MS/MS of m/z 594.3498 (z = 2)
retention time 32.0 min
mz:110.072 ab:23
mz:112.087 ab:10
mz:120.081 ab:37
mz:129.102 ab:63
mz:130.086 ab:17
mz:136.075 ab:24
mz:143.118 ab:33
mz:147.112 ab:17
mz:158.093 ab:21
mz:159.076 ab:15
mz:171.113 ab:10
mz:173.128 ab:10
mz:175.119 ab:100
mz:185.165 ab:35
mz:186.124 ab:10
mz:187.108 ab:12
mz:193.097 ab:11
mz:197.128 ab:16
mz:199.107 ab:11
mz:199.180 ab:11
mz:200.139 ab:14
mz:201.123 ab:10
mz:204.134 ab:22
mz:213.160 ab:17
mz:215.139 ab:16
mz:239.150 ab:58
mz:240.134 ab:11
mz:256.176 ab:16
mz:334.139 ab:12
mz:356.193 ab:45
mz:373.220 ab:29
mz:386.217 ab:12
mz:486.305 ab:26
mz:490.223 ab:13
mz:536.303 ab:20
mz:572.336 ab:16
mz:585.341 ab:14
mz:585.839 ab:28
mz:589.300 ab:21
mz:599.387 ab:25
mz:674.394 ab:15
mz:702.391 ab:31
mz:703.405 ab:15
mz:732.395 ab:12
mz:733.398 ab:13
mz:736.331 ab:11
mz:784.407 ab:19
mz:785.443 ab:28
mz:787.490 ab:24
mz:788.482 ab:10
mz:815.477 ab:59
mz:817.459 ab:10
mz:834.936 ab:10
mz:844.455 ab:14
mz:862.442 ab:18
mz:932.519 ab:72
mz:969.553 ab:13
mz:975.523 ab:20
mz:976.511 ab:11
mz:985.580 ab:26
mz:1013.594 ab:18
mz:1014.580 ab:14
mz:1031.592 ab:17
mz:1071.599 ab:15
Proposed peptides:
#1 VRFE[Carbamidomethyl]ILPTR, probability 0.90
Calculated mass: 1186.6822 Da | Precursor mass error: +2.4 ppm | Matched intensity: 50% | Bonds covered: 6 of 8 | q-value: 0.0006 | Source protein: protein-glutamine gamma-glutamyltransferase (TGM3, F6YMM5)
Ion assignments:
- imm(R-NH3), 112.087
- imm(F), 120.081
- y1-NH3, 158.093
- internal PT-CO, 171.113
- y1, 175.119
- internal PT, 199.107
- b2-NH3, 239.150
- b2, 256.176
- internal FE[Carbamidomethyl], 334.139
- y3-NH3, 356.193
- y3, 373.220
- b3-NH3, 386.217
- y4, 486.305
- y8-NH3^2+, 536.303
- parent-H2O^2+, 585.341
- parent-NH3^2+, 585.839
- y5, 599.387
- a5, 674.394
- b5, 702.391
- y6, 785.443
- b6, 815.477
- y7, 932.519
- y8-NH3, 1071.599

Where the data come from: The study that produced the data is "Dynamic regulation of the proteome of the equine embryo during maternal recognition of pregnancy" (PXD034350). Sample source (organism): Equus caballus. Conditions of this sample: material: embryo (conceptus). The digestion used trypsin. Peptides were fragmented with HCD and the spectra were recorded on Q Exactive HF.